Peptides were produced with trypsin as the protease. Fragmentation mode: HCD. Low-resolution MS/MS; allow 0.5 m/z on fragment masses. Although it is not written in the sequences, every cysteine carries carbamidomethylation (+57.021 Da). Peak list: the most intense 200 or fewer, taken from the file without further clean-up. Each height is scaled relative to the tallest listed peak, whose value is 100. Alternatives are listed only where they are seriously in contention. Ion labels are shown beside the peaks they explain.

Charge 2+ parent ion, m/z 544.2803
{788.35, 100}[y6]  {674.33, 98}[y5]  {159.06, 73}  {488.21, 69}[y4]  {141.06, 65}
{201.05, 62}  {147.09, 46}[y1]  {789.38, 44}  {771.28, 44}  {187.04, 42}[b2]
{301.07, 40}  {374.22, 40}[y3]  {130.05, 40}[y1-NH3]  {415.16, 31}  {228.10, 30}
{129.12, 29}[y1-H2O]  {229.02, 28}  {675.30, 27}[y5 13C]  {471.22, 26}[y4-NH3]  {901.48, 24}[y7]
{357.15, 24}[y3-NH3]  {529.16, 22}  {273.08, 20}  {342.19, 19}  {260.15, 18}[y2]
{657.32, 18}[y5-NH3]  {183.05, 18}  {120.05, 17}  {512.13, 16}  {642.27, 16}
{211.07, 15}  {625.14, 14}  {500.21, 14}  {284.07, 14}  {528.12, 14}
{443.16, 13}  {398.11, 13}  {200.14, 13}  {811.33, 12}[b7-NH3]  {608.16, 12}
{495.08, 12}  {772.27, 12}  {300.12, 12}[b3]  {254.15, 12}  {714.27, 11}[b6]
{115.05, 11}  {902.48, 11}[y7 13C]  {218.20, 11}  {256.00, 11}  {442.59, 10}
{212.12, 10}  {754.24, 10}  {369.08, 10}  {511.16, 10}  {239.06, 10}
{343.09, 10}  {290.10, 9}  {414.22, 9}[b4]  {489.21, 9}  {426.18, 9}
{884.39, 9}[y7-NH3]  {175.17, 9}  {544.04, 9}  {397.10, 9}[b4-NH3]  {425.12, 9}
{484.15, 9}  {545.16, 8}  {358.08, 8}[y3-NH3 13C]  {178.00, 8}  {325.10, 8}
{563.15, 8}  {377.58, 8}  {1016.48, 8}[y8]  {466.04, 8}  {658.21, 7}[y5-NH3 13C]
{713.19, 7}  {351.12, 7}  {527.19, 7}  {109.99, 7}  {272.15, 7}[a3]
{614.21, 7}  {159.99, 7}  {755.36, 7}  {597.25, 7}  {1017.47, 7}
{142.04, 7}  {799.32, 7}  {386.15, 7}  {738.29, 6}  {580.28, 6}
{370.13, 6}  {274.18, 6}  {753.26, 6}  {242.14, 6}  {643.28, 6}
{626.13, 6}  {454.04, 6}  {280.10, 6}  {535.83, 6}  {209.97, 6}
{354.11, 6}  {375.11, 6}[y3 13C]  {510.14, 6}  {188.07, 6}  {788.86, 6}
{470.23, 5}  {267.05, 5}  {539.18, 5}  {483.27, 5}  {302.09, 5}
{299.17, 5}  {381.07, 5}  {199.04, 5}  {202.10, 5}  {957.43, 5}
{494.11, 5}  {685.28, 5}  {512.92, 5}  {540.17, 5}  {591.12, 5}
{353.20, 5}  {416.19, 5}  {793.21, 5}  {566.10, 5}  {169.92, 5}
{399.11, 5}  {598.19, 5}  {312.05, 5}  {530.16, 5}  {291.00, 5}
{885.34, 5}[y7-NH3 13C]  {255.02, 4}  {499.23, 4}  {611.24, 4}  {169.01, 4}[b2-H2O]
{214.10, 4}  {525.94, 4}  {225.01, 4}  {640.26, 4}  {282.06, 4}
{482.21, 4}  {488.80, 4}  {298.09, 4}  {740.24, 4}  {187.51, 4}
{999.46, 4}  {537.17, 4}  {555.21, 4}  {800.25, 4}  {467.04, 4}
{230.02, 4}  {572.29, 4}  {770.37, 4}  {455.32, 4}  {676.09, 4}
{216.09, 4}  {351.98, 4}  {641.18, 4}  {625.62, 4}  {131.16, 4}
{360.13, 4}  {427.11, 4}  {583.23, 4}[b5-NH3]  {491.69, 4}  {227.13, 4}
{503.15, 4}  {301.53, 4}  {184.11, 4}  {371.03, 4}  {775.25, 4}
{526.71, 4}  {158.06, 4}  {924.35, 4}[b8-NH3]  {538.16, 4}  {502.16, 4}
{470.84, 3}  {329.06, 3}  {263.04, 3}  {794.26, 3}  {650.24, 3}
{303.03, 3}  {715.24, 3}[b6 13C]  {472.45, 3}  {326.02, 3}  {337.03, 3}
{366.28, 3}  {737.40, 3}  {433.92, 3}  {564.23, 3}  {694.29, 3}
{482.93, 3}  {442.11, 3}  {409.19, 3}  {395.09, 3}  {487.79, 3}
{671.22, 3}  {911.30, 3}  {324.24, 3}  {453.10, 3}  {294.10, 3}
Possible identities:
- ADLNWNNLK [99%]
Theoretical neutral mass: 1086.5458 Da
Intensity explained: 33%
Order not shown by the fragments: none